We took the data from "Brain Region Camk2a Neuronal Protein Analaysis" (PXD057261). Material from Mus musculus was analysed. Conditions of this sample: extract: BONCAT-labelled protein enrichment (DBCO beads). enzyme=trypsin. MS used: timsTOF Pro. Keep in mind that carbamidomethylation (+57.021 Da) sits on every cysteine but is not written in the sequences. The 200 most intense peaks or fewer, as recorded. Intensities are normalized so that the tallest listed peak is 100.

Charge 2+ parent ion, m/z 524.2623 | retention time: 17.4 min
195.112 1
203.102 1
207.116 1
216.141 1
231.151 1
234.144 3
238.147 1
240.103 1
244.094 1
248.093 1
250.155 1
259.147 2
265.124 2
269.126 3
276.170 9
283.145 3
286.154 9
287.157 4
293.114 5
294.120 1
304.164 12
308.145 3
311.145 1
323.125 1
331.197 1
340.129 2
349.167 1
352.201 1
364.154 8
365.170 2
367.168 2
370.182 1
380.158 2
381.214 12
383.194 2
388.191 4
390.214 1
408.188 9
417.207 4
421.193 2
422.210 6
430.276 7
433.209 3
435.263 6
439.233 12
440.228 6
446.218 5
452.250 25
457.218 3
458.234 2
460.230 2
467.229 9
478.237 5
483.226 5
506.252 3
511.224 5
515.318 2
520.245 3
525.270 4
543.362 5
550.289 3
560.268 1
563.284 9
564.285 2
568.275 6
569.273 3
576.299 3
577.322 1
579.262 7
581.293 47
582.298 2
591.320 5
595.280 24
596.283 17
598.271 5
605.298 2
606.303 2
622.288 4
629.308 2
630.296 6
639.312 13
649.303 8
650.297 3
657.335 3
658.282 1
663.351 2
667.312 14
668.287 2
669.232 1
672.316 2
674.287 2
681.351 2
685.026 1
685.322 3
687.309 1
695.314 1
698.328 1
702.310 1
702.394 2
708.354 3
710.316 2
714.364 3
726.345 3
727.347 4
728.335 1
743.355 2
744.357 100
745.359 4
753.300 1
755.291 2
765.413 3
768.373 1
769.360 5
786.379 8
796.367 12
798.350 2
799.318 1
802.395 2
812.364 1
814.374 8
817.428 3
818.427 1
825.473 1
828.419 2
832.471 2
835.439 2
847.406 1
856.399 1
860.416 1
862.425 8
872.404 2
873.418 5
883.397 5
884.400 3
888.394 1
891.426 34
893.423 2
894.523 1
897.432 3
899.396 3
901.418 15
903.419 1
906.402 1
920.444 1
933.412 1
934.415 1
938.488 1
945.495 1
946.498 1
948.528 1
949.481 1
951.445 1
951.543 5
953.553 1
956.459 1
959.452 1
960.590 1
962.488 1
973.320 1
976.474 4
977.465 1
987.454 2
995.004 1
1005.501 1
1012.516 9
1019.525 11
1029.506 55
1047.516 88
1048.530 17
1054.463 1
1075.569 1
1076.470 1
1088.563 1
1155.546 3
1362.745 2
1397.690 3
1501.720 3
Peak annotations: 234.144 is y(2), 381.214 is y(3), 452.250 is y(4), 581.293 is y(5), 744.357 is y(6), 891.426 is y(7), 446.218 is y(7)^2+, 304.164 is b(2), 467.229 is b(3), 667.312 is b(5), 814.374 is b(6), 901.418 is b(7), 563.284 is y(5)-18, 726.345 is y(6)-18, 873.418 is y(7)-18, 286.154 is b(2)-18, 649.303 is b(5)-18, 796.367 is b(6)-18, 883.397 is b(7)-18, 276.170 is a(2), 439.233 is a(3), 639.312 is a(5), 786.379 is a(6), 1047.516 is p, 293.114 is internal YE, 287.157 is b(2)-18 isotope, 294.120 is internal YE isotope, 564.285 is y(5)-18 isotope, 582.298 is y(5) isotope, 745.359 is y(6) isotope, 884.400 is b(7)-18 isotope
Best match: (+27.99)-KFYEAFSK
Certainty: probable
Elemental formula: C51H70N10O14
Calculated mass: 1046.5073 Da
Mass error: +2.6 ppm
Explained intensity: 52%
Measured neutral mass: 1046.510 Da
Order not shown by the fragments: none